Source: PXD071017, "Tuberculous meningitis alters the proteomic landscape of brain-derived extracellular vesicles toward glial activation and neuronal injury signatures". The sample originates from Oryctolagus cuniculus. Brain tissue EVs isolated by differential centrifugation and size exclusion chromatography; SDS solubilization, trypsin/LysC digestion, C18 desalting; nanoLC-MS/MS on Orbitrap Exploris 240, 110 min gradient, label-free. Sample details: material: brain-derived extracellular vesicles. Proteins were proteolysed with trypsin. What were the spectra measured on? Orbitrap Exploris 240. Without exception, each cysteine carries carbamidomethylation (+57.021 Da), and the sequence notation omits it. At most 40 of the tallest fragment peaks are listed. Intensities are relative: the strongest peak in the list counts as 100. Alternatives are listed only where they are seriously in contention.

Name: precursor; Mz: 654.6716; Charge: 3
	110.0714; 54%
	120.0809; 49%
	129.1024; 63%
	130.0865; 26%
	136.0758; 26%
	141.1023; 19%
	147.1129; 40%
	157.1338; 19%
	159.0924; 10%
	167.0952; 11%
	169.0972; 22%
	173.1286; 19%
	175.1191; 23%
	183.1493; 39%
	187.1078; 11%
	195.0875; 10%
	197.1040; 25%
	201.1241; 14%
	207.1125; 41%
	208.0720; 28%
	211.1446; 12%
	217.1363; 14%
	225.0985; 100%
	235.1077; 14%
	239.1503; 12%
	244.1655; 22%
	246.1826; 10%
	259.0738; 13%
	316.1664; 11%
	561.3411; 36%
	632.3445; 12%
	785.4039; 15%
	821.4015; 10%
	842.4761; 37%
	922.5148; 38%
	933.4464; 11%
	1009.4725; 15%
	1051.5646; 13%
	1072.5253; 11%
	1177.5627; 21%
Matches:
1. SHPAPAEFHAQLDPAFVK | 0.90
Modifications: none | Matched intensity: 44% | Neutral mass: 1960.993 Da
Fragment assignments:
- immonium H, 110.0714
- immonium F, 120.0809
- y1-H2O, 129.1024
- y1-NH3, 130.0865
- y1, 147.1129
- a2, 197.1040
- b2, 225.0985
- y2, 246.1826
- internal-PAF, 316.1664
- y5, 561.3411
- y14 2+, 785.4039